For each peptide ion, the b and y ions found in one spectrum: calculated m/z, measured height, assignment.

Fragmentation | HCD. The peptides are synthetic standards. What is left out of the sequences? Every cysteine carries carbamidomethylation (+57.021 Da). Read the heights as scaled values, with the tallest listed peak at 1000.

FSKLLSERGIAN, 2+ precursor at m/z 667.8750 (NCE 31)
133.061 | 100 y1;
204.098 | 50 y2;
235.108 | 80 b2;
363.203 | 250 b3;
476.287 | 510 b4;
481.277 | 20 b8²⁺;
509.788 | 50 b9²⁺;
530.305 | 70 y5;
550.825 | 540 y10²⁺;
566.330 | 230 b10²⁺;
589.371 | 180 b5;
594.341 | 240 y11²⁺;
601.848 | 250 b11²⁺;
676.403 | 40 b6;
746.379 | 710 y7;
805.445 | 20 b7;
859.463 | 1000 y8;
961.547 | 20 b8;
972.547 | 800 y9;
1100.642 | 90 y10;
1131.652 | 50 b10;
1187.674 | 30 y11;
1202.689 | 20 b11

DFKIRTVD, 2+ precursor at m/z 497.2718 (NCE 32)
134.045 | 50 y1;
233.113 | 20 y2;
263.103 | 50 b2;
330.695 | 30 b5²⁺;
366.224 | 360 y6²⁺;
381.219 | 50 b6²⁺;
391.198 | 10 b3;
430.753 | 70 b7²⁺;
439.758 | 480 y7²⁺;
490.262 | 290 y4;
504.282 | 30 b4;
603.346 | 1000 y5;
660.383 | 20 b5;
731.441 | 610 y6;
761.430 | 20 b6;
860.499 | 10 b7;
878.509 | 20 y7

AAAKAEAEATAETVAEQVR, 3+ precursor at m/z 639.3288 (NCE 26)
143.081 | 20 b2;
175.119 | 110 y1;
214.119 | 10 b3;
274.187 | 60 y2;
342.214 | 20 b4;
351.201 | 30 y6²⁺;
371.690 | 50 b8²⁺;
401.725 | 30 y7²⁺;
402.246 | 90 y3;
407.209 | 50 b9²⁺;
413.251 | 20 b5;
457.733 | 160 b10²⁺;
493.251 | 70 b11²⁺;
531.289 | 340 y4;
542.293 | 50 b6;
552.288 | 20 y10²⁺;
557.772 | 130 b12²⁺;
602.326 | 1000 y5;
608.296 | 150 b13²⁺;
613.330 | 70 b7;
657.830 | 20 b14²⁺;
693.349 | 20 b15²⁺;
701.394 | 390 y6;
742.373 | 170 b8;
787.886 | 10 y15²⁺;
802.442 | 400 y7;
813.410 | 200 b9;
871.434 | 10 b18²⁺;
914.458 | 180 b10;
931.484 | 270 y8;
985.495 | 120 b11;
1002.521 | 80 y9;
1103.569 | 30 y10;
1114.537 | 70 b12;
1215.585 | 20 b13

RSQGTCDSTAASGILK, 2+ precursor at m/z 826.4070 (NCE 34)
147.113 | 760 y1;
260.197 | 760 y2;
430.302 | 200 y4;
497.206 | 110 b9²⁺;
517.334 | 210 y5;
532.725 | 250 b10²⁺;
568.243 | 220 b11²⁺;
640.270 | 140 b13²⁺;
690.299 | 120 b6;
805.326 | 470 b7;
892.358 | 140 b8;
993.405 | 210 b9;
1064.443 | 240 b10;
1135.480 | 270 b11;
1279.533 | 1000 b13;
1392.617 | 530 b14;
1505.701 | 210 b15

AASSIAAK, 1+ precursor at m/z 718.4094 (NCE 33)
143.081 | 190 b2;
147.113 | 210 y1;
218.150 | 350 y2;
230.114 | 140 b3;
289.187 | 1000 y3;
317.146 | 350 b4;
402.271 | 120 y4;
430.230 | 330 b5;
489.303 | 170 y5;
501.267 | 230 b6;
572.304 | 70 b7;
576.335 | 200 y6;
647.372 | 50 y7

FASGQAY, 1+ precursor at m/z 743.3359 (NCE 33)
182.081 | 650 y1;
219.113 | 1000 b2;
253.118 | 300 y2;
306.145 | 500 b3;
363.166 | 640 b4;
381.177 | 150 y3;
491.225 | 470 b5;
562.262 | 330 b6

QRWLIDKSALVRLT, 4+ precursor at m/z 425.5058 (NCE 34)
120.066 | 857 y1;
285.167 | 299 b2;
389.251 | 493 y3;
444.287 | 247 y8²⁺;
471.246 | 299 b3;
488.319 | 883 y4;
501.801 | 195 y9²⁺;
527.319 | 130 b13³⁺;
558.343 | 117 y10²⁺;
584.330 | 286 b4;
601.403 | 455 y5;
672.440 | 662 y6;
697.414 | 78 b5;
759.472 | 1000 y7;
812.441 | 182 b6;
887.567 | 195 y8;
1002.594 | 117 y9

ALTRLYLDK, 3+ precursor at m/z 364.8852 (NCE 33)
147.113 | 1000 y1;
185.128 | 180 b2;
221.642 | 20 b4²⁺;
262.140 | 760 y2;
375.224 | 180 y3;
404.240 | 40 y6²⁺;
442.277 | 70 b4;
454.764 | 680 y7²⁺;
511.306 | 200 y8²⁺;
538.287 | 70 y4;
555.361 | 20 b5;
651.371 | 60 y5;
807.472 | 20 y6;
908.520 | 40 y7

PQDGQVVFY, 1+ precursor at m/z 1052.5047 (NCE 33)
226.119 | 560 b2;
329.150 | 40 y2;
341.146 | 690 b3;
398.167 | 280 b4;
526.226 | 1000 b5;
625.294 | 990 b6;
724.362 | 320 b7;
871.431 | 70 b8

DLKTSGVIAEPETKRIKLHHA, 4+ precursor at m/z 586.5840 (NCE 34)
227.114 | 470 y2;
229.118 | 40 b2;
351.195 | 10 b7²⁺;
357.213 | 40 b3;
364.173 | 120 y3;
407.737 | 50 b8²⁺;
443.256 | 20 b9²⁺;
443.930 | 290 y11³⁺;
458.261 | 50 b4;
477.257 | 50 y4;
510.623 | 20 y13³⁺;
545.293 | 10 b5;
548.318 | 40 y14³⁺;
552.343 | 140 y9²⁺;
556.303 | 20 b11²⁺;
602.314 | 180 b6;
616.865 | 80 y10²⁺;
665.391 | 1000 y11²⁺;
701.383 | 520 b7;
705.739 | 20 y19³⁺;
729.912 | 240 y12²⁺;
765.431 | 550 y13²⁺;
814.467 | 100 b8;
821.973 | 110 y14²⁺;
885.504 | 30 b9;
1103.680 | 50 y9;
1232.722 | 20 y10

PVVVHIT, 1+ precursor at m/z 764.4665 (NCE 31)
197.128 | 300 b2;
233.150 | 30 y2;
296.197 | 700 b3;
370.208 | 590 y3;
395.265 | 400 b4;
469.277 | 130 y4;
532.324 | 1000 b5;
568.345 | 50 y5;
645.408 | 450 b6

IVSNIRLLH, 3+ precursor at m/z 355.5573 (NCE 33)
156.077 | 1000 y1;
213.160 | 30 b2;
269.161 | 100 y2;
326.219 | 30 y5²⁺;
382.245 | 30 y3;
383.240 | 40 y6²⁺;
426.756 | 230 y7²⁺;
476.290 | 90 y8²⁺;
538.346 | 110 y4;
651.430 | 140 y5;
683.420 | 100 b6;
765.473 | 210 y6;
796.504 | 150 b7;
852.505 | 420 y7